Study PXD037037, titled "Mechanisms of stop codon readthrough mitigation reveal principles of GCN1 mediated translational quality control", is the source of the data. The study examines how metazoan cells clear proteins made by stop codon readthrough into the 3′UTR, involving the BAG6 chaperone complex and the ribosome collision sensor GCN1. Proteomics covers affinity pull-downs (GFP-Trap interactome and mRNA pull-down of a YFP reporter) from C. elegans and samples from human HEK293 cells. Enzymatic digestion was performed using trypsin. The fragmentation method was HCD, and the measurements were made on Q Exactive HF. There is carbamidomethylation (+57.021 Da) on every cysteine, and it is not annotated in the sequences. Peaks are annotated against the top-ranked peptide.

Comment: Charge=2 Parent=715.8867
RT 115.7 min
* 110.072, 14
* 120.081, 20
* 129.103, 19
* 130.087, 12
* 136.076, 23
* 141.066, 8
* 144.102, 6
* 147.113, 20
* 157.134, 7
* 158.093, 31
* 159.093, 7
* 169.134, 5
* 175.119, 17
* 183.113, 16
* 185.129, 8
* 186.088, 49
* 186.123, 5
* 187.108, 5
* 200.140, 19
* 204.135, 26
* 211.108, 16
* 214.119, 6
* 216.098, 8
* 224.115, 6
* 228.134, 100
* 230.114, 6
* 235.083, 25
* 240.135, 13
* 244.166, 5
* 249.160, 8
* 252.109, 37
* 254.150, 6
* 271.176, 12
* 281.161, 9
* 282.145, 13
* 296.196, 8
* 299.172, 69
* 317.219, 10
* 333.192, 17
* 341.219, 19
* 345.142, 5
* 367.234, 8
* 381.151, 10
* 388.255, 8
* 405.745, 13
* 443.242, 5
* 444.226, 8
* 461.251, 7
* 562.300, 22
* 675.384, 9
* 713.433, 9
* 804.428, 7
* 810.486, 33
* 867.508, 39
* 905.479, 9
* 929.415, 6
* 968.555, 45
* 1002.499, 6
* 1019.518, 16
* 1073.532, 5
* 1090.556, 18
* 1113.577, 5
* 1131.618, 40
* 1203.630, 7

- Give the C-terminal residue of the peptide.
  Residue: lysine (K).

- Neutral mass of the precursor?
  Neutral mass: 1429.759 Da; formula: (m/z − 1.00728) × 2.

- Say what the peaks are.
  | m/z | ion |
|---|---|
| 129.10 | y1-H2O |
| 130.09 | y1-NH3 |
| 147.11 | y1 |
| 159.09 | imm(W) |
| 200.14 | a2 |
| 211.11 | b2-NH3 |
| 228.13 | b2 |
| 299.17 | int. NLA |
| 333.19 | y2 |
| 341.22 | b3 |
| 345.14 | int. NTE |
| 443.24 | y3-H2O |
| 444.23 | y3-NH3 |
| 461.25 | y3 |
| 562.30 | y4 |
| 675.38 | y5 |
| 804.43 | y6 |
| 905.48 | y7 |
| 1002.50 | y8-NH3 |
| 1019.52 | y8 |
| 1073.53 | y9-NH3 |
| 1090.56 | y9 |
| 1203.63 | y10 |

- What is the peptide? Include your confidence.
  LNLANTEITQWK, 0.99

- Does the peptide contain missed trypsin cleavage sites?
  No missed sites.

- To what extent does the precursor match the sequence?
  Expected m/z 715.8855; deviation +1.6 ppm.

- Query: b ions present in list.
  b2 and b3.

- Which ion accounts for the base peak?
  m/z 228.134 corresponds to b2, i.e. the first 2 residues (LN), charge 1+.